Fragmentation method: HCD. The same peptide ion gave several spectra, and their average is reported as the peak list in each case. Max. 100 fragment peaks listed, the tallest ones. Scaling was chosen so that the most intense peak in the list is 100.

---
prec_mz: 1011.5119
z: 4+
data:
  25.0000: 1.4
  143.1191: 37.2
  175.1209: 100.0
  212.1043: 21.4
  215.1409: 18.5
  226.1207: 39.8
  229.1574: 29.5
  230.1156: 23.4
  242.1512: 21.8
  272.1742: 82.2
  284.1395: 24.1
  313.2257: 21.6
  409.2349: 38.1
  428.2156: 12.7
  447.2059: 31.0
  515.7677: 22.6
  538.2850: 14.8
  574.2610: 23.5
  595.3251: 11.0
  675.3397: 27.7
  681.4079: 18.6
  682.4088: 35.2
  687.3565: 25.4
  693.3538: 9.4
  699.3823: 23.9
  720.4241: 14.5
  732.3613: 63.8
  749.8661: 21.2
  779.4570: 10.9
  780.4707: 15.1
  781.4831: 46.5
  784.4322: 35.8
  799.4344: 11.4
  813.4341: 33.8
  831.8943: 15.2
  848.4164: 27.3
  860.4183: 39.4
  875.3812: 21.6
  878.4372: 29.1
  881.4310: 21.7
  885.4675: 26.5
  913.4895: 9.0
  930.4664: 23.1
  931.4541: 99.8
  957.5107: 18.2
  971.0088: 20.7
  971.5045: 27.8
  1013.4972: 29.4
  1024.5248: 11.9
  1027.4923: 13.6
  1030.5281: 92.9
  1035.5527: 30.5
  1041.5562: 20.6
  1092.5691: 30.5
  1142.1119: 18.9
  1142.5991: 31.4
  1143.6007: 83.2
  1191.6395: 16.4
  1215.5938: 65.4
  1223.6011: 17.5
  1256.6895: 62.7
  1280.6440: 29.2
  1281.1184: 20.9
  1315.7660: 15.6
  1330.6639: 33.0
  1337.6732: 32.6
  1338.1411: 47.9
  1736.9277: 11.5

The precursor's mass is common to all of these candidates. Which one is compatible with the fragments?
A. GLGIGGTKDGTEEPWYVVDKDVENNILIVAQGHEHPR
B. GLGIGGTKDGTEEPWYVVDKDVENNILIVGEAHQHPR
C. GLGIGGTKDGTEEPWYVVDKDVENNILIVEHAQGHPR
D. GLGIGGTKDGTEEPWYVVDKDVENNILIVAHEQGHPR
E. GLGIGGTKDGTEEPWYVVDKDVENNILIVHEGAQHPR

A.

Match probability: 99%
Ion assignments: 143.1191 (a2) | 175.1209 (y1) | 272.1742 (y2) | 284.1395 (internal PW) | 409.2349 (y3) | 447.2059 (internal PWY) | 515.7677 (y9 2+) | 538.2850 (y4) | 675.3397 (y5) | 732.3613 (y6) | 749.8661 (b15 2+) | 799.4344 (b9) | 860.4183 (y7) | 913.4895 (y16 2+) | 930.4664 (b18 2+) | 931.4541 (y8) | 957.5107 (b11) | 971.0088 (y17 2+) | 971.5045 (y17 2+ M+1) | 1013.4972 (y9-NH3) | 1030.5281 (y9) | 1092.5691 (y19 2+) | 1142.1119 (y20 2+) | 1142.5991 (y20 2+ M+1) | 1143.6007 (y10) | 1191.6395 (y21 2+) | 1215.5938 (b13) | 1223.6011 (b23 2+) | 1256.6895 (y11) | 1280.6440 (b24 2+)